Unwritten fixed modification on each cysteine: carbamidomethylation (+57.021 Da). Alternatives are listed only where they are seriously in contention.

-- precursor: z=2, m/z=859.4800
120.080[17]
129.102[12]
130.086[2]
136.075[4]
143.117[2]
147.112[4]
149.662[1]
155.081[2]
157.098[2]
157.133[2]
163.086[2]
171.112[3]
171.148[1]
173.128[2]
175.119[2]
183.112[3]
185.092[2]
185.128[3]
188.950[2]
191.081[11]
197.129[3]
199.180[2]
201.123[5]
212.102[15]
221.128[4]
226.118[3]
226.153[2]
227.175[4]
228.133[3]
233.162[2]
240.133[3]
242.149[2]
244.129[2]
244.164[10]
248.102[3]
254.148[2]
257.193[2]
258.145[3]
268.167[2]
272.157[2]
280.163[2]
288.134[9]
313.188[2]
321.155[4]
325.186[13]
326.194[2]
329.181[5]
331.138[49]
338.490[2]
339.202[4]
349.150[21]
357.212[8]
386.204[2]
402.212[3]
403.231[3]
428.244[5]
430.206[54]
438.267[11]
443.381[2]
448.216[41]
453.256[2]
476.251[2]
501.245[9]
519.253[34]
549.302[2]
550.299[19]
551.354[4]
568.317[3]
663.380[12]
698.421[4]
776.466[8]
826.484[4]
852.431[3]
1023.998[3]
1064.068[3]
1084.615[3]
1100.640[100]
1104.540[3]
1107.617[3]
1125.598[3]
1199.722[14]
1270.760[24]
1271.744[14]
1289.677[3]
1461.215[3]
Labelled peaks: y1+ +K at 147.112, y4+ +QGA at 403.231, y5+ +F at 550.299, y6+ +L at 663.380, y7+ +L at 776.466, y10+ +PNI at 1100.640, y11+ +V at 1199.722, y12+ +A at 1270.760, b1+ +[+43.0058]-F at 191.081, b2+ +G at 248.102, b3+ +T at 349.150, b4+ +V at 448.216, b5+ +A at 519.253, y1-H2O+ at 129.102, y1-NH3+ at 130.086, y2-NH3+ at 201.123, y3-NH3+ at 258.145, y4-NH3+ at 386.204, b3-H2O+ at 331.138, b4-H2O+ at 430.206, b5-H2O+ at 501.245, a1+ at 163.086, a3+ at 321.155, int VA-CO at 143.117, int VA at 171.112, int VP at 197.129, int IL-CO at 199.180, int PN at 212.102, int IL at 227.175, int NI at 228.133, int AVP at 268.167, int PNI at 325.186, int GTVA at 329.181, int PNIL at 438.267, int PNILL at 551.354, int PNILLF at 698.421, immonium F at 120.080
Likeliest peptide: [+43.0058]-FGTVAVPNILLFQGAK (secure, 99%)
Modifications: carbamylation on the N-terminus
Molecular formula: C81H128N20O21
Monoisotopic mass: 1716.9563 Da
Mass error: -6.3 ppm
Intensity explained: 77%
Source protein: Thioredoxin domain-containing protein 15 (TXNDC15, Q96J42)
Position in protein: 257-272
Protein's organism: Homo sapiens
Neutral mass: 1716.945 Da
Stretches of unproven order: P7-I9, Q13-A15

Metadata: Organism(s): Homo sapiens. Protease used: trypsin. Ion dissociation was performed by HCD.